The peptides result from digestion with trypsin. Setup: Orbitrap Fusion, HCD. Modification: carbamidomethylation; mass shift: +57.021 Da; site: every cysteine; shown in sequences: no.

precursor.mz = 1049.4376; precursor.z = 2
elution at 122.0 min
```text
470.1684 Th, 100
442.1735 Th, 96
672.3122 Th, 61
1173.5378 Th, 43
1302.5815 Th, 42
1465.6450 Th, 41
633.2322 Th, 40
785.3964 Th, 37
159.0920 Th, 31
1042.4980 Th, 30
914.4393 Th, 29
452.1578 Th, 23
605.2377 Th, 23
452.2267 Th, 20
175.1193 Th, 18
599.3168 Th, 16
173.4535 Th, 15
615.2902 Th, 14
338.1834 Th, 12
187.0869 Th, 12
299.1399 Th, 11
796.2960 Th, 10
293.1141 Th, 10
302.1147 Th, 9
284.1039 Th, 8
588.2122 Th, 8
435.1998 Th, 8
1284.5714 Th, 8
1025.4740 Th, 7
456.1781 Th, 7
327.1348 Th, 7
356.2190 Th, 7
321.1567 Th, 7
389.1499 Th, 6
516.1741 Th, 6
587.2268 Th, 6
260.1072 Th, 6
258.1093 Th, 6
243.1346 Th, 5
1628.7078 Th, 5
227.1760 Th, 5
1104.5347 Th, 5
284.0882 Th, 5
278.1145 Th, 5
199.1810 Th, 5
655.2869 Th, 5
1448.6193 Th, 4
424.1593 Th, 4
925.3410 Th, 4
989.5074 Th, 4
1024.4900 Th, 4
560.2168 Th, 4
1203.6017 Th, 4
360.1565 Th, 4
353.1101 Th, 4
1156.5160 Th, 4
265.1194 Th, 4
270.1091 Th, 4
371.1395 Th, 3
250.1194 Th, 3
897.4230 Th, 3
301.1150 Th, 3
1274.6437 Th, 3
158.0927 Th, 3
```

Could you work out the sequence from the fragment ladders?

The neutral mass of the precursor (m/z 1049.4376, 2+) is 2096.861 Da.

Take water plus a proton (19.018) as the start and read the y series from the C-terminus:
y1 175.1193: +156.1015 = R
y2 338.1834: +163.0641 = Y
y3 452.2267: +114.0433 = N
y4 615.2902: +163.0635 = Y
y5 672.3122: +57.0220 = G
y6 785.3964: +113.0842 = L/I
y7 914.4393: +129.0429 = E
y8 1042.4980: +128.0587 = Q
y9 1173.5378: +131.0398 = M
y10 1302.5815: +129.0437 = E
y11 1465.6450: +163.0635 = Y
y12 1628.7078: +163.0628 = Y
Difference between MH+ and the last y ion: 469.16 = unidentified residues

b series from the N-terminal end, starting value H+ (1.007):
b 284.0882: +283.0809 = unidentified residues
b 470.1684: +186.0802 = W
b 633.2322: +163.0638 = Y
b 796.2960: +163.0638 = Y
b 925.3410: +129.0450 = E

These steps get as far as [gap 283.0809]WYYEMQELGYNYR, leaving the gaps open. L is written for L/I.

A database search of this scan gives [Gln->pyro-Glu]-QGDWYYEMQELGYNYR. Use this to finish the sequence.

283.0809 Da is [Gln->pyro-Glu]-QGD, whose residues add up to 283.080.
Peptide mass: 2096.857 Da (calculated).

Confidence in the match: confident
Matched peaks: y1-NH3 (158.0927) | imm. W (159.0920) | y1 (175.1193) | int. EL (243.1346) | int. YN-CO (250.1194) | int. QE (258.1093) | int. MQ (260.1072) | int. YE-CO (265.1194) | int. YN (278.1145) | b3 (284.0882) | int. YE (293.1141) | int. YY-CO (299.1399) | int. DW (302.1147) | y2-NH3 (321.1567) | int. YY (327.1348) | y2 (338.1834) | int. EMQ-H2O (371.1395) | int. EMQ (389.1499) | y3-NH3 (435.1998) | a4 (442.1735) | b4-H2O (452.1578) | y3 (452.2267) | int. YYE (456.1781) | b4 (470.1684) | a5 (605.2377) | y4 (615.2902) | b5 (633.2322) | y5-NH3 (655.2869) | y5 (672.3122) | y6 (785.3964) | b6 (796.2960) | y7 (914.4393) | b7 (925.3410) | y8-H2O (1024.4900) | y8-NH3 (1025.4740) | y8 (1042.4980) | y9-NH3 (1156.5160) | y9 (1173.5378) | y10-H2O (1284.5714) | y10 (1302.5815) | y11-NH3 (1448.6193) | y11 (1465.6450) | y12 (1628.7078)